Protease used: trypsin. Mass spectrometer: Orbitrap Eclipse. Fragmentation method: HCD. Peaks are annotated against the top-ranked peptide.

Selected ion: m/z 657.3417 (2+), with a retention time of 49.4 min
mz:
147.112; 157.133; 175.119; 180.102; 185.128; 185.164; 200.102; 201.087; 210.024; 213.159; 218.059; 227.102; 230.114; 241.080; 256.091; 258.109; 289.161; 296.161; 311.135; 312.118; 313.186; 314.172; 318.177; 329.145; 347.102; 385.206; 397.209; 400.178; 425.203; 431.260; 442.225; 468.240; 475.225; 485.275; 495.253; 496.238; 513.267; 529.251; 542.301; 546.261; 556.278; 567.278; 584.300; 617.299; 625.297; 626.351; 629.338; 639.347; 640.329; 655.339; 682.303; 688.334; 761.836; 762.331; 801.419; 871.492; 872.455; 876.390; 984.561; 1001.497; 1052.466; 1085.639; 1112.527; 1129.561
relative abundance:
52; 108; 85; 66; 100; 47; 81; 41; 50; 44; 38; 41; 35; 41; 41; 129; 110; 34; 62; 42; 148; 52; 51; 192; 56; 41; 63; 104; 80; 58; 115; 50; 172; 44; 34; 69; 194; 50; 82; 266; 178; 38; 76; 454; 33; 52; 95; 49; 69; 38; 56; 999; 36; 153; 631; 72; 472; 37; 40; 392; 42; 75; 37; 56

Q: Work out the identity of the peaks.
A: {"175.119": "y1", "289.161": "y3", "475.225": "y5", "546.261": "y6", "617.299": "y7", "688.334": "y8", "801.419": "y9", "872.455": "y10", "1001.497": "y11", "1129.561": "y12", "185.128": "b2", "313.186": "b3", "442.225": "b4", "513.267": "b5", "626.351": "b6", "1112.527": "y12-NH3", "556.278": "y12-H2O²⁺", "296.161": "b3-NH3", "425.203": "b4-NH3", "495.253": "b5-H2O", "496.238": "b5-NH3", "157.133": "a2", "200.102": "int AQ", "201.087": "int EA", "230.114": "int QE-CO", "258.109": "int QE", "311.135": "int AQE-H2O", "314.172": "int EAI", "329.145": "int AQE", "385.206": "int EAIA"}

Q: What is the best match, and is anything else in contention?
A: LAQEAIAAAGEGGR
Confidence: secure, 99%
Also possible: none found

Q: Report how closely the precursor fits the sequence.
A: The m/z should be 657.3440 in theory, so the error is -3.6 ppm.

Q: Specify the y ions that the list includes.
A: y1, y3, y5, y6, y7, y8, y9, y10, y11 and y12.

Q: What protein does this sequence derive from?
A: EEF1A lysine methyltransferase 1 (EEF1AKMT1, A0A061IKY0), residues 158 to 171.